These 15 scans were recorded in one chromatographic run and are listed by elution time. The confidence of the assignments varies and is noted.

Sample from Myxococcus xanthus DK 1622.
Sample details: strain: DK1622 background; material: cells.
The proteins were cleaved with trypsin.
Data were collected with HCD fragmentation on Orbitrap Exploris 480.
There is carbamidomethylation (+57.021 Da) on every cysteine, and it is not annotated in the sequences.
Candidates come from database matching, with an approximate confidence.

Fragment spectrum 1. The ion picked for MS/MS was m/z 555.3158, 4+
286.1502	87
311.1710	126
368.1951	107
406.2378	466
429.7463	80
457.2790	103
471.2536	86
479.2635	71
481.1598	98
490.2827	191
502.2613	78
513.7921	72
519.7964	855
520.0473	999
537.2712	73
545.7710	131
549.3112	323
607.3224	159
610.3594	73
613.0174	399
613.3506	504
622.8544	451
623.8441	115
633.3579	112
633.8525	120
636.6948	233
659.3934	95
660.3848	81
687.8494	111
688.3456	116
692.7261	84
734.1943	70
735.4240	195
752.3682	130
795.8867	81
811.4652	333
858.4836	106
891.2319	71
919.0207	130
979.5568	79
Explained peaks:
457.2790  y(5)
811.4652  y(8)
406.2378  y(8)++
979.5568  y(10)
490.2827  y(10)++
622.8544  y(13)++
735.4240  y(15)++
919.0207  y(19)++
613.0174  y(19)+++
636.6948  y(20)+++
692.7261  y(22)+++
519.7964  y(22)++++
311.1710  b(4)
479.2635  b(6)
368.1951  PAAQ internal
520.0473  y(22)++++ isotope
613.3506  y(19)+++ isotope
Matches: {"AAPAAPAAQPKPPAPAPEKPAAAK": "90%"}

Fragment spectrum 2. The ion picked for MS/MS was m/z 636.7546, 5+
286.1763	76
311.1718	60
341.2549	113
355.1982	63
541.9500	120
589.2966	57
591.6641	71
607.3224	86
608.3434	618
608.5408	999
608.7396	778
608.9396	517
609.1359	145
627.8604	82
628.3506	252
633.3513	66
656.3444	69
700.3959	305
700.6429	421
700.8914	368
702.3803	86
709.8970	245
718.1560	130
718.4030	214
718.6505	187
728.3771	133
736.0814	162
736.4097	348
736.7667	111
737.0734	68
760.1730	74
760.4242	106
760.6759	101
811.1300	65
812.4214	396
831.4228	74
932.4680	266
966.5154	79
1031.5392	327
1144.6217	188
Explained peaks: no ion series assigned
Matches: unidentified

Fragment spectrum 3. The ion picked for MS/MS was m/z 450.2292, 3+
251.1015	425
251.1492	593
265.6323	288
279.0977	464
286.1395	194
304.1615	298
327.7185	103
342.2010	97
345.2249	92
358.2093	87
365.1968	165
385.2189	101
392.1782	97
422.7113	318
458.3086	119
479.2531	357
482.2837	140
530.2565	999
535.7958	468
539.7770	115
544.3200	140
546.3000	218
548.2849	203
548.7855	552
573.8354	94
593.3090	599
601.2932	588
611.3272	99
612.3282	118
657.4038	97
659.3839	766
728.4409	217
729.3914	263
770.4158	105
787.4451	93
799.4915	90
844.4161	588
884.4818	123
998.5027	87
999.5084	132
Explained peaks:
304.1615  y(2)
530.2565  y(4)
265.6323  y(4)++
601.2932  y(5)
729.3914  y(6)
365.1968  y(6)++
844.4161  y(7)
422.7113  y(7)++
479.2531  y(8)++
535.7958  y(9)++
593.3090  y(10)++
279.0977  b(2)
392.1782  b(3)
251.1015  a(2)
342.2010  DLI internal
Matches: {"YDLIDKAPEER": "99%"}

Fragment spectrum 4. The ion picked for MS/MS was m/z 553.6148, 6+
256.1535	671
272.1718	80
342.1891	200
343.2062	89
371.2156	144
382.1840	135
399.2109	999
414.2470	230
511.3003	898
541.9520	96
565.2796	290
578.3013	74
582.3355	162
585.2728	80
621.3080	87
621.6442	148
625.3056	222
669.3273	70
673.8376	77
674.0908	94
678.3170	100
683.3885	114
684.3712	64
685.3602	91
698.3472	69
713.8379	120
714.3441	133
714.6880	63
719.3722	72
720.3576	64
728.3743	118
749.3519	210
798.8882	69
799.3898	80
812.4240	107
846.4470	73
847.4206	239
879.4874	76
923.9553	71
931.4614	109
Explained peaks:
272.1718  y(2)
343.2062  y(3)
414.2470  y(4)
511.3003  y(5)
256.1535  y(5)++
582.3355  y(6)
683.3885  y(7)
846.4470  y(8)
585.2728  y(11)++
678.3170  y(13)++
713.8379  y(14)++
749.3519  y(15)++
798.8882  y(16)++
847.4206  y(17)++
931.4614  y(19)++
342.1891  b(3)
399.2109  b(4)
625.3056  b(6)
728.3743  b(14)++
812.4240  b(16)++
541.9520  b(16)+++
382.1840  b(4)-NH3
719.3722  b(14)-H2O++
371.2156  a(4)
714.3441  y(14)++ isotope
799.3898  y(16)++ isotope
Matches: {"RGQGPETTIVHHAAPAPVAASVGVEYTAPAAPR, carrying a calcium ion in place of two protons (+37.947 Da) at an undetermined site": "90%"}

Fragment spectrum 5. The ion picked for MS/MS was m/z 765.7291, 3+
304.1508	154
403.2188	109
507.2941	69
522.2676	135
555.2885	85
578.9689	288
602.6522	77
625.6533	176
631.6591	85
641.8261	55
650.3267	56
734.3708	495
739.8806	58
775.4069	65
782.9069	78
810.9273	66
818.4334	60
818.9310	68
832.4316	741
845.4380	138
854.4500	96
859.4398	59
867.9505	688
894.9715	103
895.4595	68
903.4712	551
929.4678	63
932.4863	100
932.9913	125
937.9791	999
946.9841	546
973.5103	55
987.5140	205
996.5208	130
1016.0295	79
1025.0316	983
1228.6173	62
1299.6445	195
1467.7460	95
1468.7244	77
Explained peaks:
304.1508  y(3)
403.2188  y(4)
1228.6173  b(12)
1299.6445  b(13)
650.3267  b(13)++
1467.7460  b(15)
734.3708  b(15)++
832.4316  b(17)++
867.9505  b(18)++
903.4712  b(19)++
946.9841  b(20)++
1025.0316  b(22)++
859.4398  b(18)-NH3++
937.9791  b(20)-H2O++
987.5140  b(21)-H2O++
1016.0295  b(22)-H2O++
507.2941  PAPVAA internal
Matches: {"GQGPETTIVHHAAPAPVAASVGVE": "90%"}

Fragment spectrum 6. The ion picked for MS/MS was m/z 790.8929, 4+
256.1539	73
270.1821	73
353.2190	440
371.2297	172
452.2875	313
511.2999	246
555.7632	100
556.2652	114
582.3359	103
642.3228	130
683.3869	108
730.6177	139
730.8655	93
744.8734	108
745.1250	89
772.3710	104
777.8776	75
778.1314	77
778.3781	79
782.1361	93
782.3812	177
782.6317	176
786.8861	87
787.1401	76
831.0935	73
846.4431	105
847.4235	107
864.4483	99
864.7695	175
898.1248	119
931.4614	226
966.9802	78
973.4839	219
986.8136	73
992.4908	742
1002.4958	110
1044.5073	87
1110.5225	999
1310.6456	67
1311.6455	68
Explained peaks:
511.2999  y(5)
256.1539  y(5)++
582.3359  y(6)
683.3869  y(7)
846.4431  y(8)
847.4235  y(17)++
931.4614  y(19)++
966.9802  y(20)++
1002.4958  y(21)++
864.4483  y(26)+++
898.1248  y(27)+++
973.4839  y(29)+++
992.4908  y(30)+++
772.3710  b(24)+++
Matches: {"GQGPETTIVHHAAPAPVAASVGVEYTAPAAPR and a calcium ion in place of two protons (+37.947 Da), position not fixed by the fragments": "40%", "something else": "60%"}

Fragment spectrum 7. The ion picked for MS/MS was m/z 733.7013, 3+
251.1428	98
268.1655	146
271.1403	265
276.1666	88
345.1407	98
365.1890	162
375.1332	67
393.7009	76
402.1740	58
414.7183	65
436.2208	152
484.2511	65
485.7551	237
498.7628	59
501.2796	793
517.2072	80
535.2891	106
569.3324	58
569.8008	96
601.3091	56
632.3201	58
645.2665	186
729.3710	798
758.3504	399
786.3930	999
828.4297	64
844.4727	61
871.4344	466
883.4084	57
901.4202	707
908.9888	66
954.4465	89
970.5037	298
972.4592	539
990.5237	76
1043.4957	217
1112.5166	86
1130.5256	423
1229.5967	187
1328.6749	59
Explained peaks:
276.1666  y(2)
501.2796  y(4)
251.1428  y(4)++
632.3201  y(5)
729.3710  y(6)
365.1890  y(6)++
786.3930  y(7)
393.7009  y(7)++
901.4202  y(8)
972.4592  y(9)
1043.4957  y(10)
1130.5256  y(11)
1229.5967  y(12)
1328.6749  y(13)
271.1403  b(3)
517.2072  b(5)
645.2665  b(7)
758.3504  b(8)
871.4344  b(9)
970.5037  b(10)
484.2511  y(4)-NH3
883.4084  y(8)-H2O
954.4465  y(9)-H2O
1112.5166  y(11)-H2O
345.1407  SAAD internal
375.1332  QMD internal
Matches: {"AAQMDGAILVVSAADGPMPQTR": "99%"}

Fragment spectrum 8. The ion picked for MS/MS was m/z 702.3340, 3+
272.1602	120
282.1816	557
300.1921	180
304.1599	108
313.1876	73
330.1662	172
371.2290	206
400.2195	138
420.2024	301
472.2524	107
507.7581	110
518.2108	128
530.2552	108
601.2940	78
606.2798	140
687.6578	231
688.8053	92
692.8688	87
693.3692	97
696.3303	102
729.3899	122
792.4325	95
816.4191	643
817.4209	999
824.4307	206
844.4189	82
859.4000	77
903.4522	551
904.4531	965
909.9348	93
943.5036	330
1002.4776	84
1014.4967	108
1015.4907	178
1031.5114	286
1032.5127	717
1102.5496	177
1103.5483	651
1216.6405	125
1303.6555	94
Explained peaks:
304.1599  y(2)
530.2552  y(4)
601.2940  y(5)
729.3899  y(6)
844.4189  y(7)
859.4000  y(14)++
909.9348  y(15)++
1002.4776  y(18)++
696.3303  parent-H2O+++
Matches: {"TGGATFLAYDLIDKAPEER and a calcium ion in place of two protons (+37.947 Da), position not fixed by the fragments": "40%", "something else": "60%"}

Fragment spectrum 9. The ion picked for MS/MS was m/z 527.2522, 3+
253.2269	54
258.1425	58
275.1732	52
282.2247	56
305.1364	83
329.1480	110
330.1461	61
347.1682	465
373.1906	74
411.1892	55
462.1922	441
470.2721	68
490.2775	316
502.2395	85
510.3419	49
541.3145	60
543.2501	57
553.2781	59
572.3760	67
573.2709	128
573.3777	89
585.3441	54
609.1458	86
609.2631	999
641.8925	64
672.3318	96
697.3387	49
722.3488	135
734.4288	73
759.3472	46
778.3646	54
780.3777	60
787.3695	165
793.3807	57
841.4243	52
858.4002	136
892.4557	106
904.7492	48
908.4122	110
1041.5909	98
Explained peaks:
347.1682  y(3)
462.1922  y(4)
609.2631  y(5)
305.1364  y(5)++
722.3488  y(6)
793.3807  y(7)
908.4122  y(8)
373.1906  b(3)
502.2395  b(4)
573.2709  b(5)
672.3318  b(6)
787.3695  b(7)
858.4002  b(8)
330.1461  y(3)-NH3
329.1480  QEA internal
Matches: {"MLQEAVDALFDN[+0.9840]GR": "85%", "something else": "15%"}

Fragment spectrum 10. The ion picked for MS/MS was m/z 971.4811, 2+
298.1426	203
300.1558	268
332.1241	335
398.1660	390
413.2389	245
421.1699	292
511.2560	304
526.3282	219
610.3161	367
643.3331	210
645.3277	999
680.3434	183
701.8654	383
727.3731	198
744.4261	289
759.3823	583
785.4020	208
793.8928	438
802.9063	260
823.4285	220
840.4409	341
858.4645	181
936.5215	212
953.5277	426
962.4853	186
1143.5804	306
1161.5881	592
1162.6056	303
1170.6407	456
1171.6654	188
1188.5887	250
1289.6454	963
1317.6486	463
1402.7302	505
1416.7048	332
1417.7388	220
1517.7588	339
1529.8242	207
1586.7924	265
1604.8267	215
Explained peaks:
398.1660  b(4)
610.3161  b(6)
1161.5881  b(11)
1289.6454  b(12)
645.3277  b(12)++
1402.7302  b(13)
701.8654  b(13)++
1517.7588  b(14)
759.3823  b(14)++
1143.5804  b(11)-H2O
1586.7924  b(15)-H2O
793.8928  b(15)-H2O++
300.1558  ADL internal
421.1699  DSFA internal
Matches: {"NPADLVIDHSVQIDSFAT": "90%"}

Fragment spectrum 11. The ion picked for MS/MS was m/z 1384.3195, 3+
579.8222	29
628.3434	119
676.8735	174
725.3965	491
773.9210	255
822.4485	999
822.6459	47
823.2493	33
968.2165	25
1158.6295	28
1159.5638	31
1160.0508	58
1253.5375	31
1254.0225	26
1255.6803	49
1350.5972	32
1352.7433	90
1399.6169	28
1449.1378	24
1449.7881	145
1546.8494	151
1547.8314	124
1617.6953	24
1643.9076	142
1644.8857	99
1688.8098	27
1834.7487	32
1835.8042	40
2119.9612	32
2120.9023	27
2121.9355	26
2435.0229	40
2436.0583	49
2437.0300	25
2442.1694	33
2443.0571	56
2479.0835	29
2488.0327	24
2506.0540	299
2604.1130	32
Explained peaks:
1158.6295  y(11)
579.8222  y(11)++
1255.6803  y(12)
628.3434  y(12)++
1352.7433  y(13)
676.8735  y(13)++
1449.7881  y(14)
725.3965  y(14)++
1546.8494  y(15)
773.9210  y(15)++
1643.9076  y(16)
822.4485  y(16)++
2435.0229  b(22)
2506.0540  b(23)
1253.5375  b(23)++
1350.5972  b(25)++
2488.0327  b(23)-H2O
Matches: {"GLDDIEM[+15.9949]DDVDMDRVVGLDGEEAPPPPPPPAQGITAFTR selected as M+2": "35%", "GLDDIEMDDVDM[+15.9949]DRVVGLDGEEAPPPPPPPAQGITAFTR selected as M+2": "25%", "something else": "40%"}

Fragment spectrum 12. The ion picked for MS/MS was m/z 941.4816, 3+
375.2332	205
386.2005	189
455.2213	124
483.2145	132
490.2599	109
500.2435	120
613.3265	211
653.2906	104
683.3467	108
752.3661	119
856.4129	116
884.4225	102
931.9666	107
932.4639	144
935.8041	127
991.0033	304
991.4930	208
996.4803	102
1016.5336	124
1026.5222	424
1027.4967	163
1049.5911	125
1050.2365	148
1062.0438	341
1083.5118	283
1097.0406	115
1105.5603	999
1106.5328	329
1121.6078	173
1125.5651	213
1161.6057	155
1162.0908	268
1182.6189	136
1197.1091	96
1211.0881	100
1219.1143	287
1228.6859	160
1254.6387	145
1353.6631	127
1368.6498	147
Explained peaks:
375.2332  y(3)
490.2599  y(4)
1125.5651  y(10)
1353.6631  y(12)
991.0033  y(18)++
1026.5222  y(19)++
1062.0438  y(20)++
1105.5603  y(21)++
1162.0908  y(22)++
1219.1143  y(23)++
1254.6387  y(24)++
386.2005  b(4)
500.2435  b(5)
613.3265  b(6)
455.2213  y(8)-NH3++
1097.0406  y(21)-NH3++
483.2145  b(5)-NH3
683.3467  b(7)-NH3
935.8041  parent-NH3+++
Matches: {"VTNANLSAAADNLTLEVAQHLGEN[+0.9840]TVR": "90%"}

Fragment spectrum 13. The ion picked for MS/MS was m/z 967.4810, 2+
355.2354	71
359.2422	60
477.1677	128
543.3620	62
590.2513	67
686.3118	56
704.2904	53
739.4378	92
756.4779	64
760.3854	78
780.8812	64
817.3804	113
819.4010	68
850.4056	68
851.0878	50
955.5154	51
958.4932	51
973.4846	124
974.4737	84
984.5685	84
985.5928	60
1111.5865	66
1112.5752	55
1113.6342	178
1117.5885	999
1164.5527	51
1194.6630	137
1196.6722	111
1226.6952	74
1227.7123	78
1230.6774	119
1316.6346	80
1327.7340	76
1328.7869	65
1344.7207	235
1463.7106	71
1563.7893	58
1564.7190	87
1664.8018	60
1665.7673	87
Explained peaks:
760.3854  y(8)
1117.5885  y(11)
1230.6774  y(12)
1344.7207  y(13)
477.1677  b(4)
590.2513  b(5)
704.2904  b(6)
817.3804  b(7)
Matches: {"METDINLPFLTADATGPK": "90%"}

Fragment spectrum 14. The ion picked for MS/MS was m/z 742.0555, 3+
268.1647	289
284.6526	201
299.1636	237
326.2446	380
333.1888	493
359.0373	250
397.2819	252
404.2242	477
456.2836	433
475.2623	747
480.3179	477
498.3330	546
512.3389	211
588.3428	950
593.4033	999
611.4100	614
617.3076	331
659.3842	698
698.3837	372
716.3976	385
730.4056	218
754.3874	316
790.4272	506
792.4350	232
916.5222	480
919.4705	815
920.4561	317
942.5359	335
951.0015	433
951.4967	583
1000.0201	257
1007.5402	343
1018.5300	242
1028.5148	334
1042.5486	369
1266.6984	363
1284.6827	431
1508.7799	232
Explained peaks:
333.1888  y(3)
404.2242  y(4)
475.2623  y(5)
588.3428  y(6)
659.3842  y(7)
790.4272  y(8)
919.4705  y(9)
1018.5300  y(10)
754.3874  y(15)++
716.3976  b(7)
1042.5486  b(11)
951.4967  y(19)-H2O++
698.3837  b(7)-H2O
Matches: {"VFGTPTLPATGYVEMALAAGTR selected as M+1": "90%"}

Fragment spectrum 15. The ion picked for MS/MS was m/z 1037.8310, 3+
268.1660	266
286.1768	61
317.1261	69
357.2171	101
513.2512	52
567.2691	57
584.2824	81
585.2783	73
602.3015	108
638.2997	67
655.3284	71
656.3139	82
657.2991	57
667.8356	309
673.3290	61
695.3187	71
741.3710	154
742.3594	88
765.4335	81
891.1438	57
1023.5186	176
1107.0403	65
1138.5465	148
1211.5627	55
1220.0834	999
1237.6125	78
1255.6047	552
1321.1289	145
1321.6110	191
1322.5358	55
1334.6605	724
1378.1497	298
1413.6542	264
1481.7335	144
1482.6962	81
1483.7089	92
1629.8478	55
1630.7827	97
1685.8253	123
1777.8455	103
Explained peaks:
765.4335  y(6)
1023.5186  y(8)
1138.5465  y(9)
1237.6125  y(10)
1334.6605  y(11)
667.8356  y(11)++
1481.7335  y(12)
741.3710  y(12)++
1685.8253  y(14)
1220.0834  y(21)++
1255.6047  y(22)++
1321.1289  y(23)++
1378.1497  y(24)++
1413.6542  y(25)++
286.1768  b(3)
357.2171  b(4)
602.3015  b(6)
673.3290  b(7)
1483.7089  b(15)
1630.7827  b(16)
1777.8455  b(17)
1211.5627  y(21)-NH3++
268.1660  b(3)-H2O
584.2824  b(6)-H2O
585.2783  b(6)-NH3
655.3284  b(7)-H2O
656.3139  b(7)-NH3
Matches: {"ATIANMAPEYGATIGFFPVDEESLNYLR and a sodium ion in place of a proton (+21.982 Da), position not fixed by the fragments": "40%", "something else": "60%"}